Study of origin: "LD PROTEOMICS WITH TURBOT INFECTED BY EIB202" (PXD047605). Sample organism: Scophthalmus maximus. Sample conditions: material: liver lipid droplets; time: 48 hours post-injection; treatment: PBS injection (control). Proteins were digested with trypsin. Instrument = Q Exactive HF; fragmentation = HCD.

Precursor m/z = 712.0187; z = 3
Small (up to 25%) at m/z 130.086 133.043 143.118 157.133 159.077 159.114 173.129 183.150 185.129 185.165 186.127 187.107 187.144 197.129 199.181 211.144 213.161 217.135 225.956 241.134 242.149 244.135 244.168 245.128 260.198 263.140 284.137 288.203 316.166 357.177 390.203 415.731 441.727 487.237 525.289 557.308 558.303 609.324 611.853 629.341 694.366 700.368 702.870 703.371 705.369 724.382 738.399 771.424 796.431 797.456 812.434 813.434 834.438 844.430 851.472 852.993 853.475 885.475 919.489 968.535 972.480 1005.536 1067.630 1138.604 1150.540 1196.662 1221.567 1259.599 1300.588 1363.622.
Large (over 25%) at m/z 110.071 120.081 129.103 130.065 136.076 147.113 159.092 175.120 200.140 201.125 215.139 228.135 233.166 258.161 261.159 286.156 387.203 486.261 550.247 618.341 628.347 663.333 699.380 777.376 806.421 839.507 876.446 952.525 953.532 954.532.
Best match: WVPFAAVAAANC(+57.02)VNIPM(+15.99)MR (possible) or WVPFAAVAAANC(+57.02)VNIPMM(+15.99)R (possible)
Same sequence; the site is what is uncertain.
Annotation, assuming the first: 175.120 (y1), 550.247 (y4), 663.333 (y5), 777.376 (y6), 876.446 (y7), 1221.567 (y10), 1363.622 (y12), 286.156 (b2), 771.424 (b7), 972.480 (y8-64), 258.161 (a2), 242.149 (AAV internal), 316.166 (PFA internal), 387.203 (PFAA internal), 487.237 (C(+57.02)VNI internal), 557.308 (PFAAVA internal), 120.081 (Imm-F), 133.043 (Imm-C(cam)), 159.092 (Imm-W)